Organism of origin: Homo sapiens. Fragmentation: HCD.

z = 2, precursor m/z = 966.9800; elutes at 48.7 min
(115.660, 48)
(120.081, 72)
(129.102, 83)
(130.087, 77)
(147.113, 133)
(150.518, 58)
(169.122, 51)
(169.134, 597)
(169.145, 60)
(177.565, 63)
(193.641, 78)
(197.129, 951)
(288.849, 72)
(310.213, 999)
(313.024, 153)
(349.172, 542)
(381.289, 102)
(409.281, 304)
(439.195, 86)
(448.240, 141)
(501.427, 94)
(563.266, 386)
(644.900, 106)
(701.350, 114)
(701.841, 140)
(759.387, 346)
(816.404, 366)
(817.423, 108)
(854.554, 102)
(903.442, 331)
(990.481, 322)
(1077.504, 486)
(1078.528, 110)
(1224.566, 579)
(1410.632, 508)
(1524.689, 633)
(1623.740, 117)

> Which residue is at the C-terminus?
K = lysine.

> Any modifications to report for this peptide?
Yes, it bears deamidation on N15.

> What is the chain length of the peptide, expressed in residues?
19 residues in total.

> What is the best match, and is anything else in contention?
PVLVNGEFSSSGPVN(deam)VSDK
P(correct): 0.99

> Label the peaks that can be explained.
147.113 is y_1, 349.172 is y_3, 448.240 is y_4, 563.266 is y_5, 759.387 is y_7, 816.404 is y_8, 903.442 is y_9, 990.481 is y_10, 1077.504 is y_11, 1224.566 is y_12, 1410.632 is y_14, 1524.689 is y_15, 1623.740 is y_16, 197.129 is b_2, 310.213 is b_3, 409.281 is b_4, 129.102 is y_1-H2O, 130.087 is y_1-NH3, 169.134 is a_2, 381.289 is a_4, 120.081 is imm(F)

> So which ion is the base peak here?
Ion b_3 is the peak at m/z 310.213: the first 3 residues (PVL), charge 1+.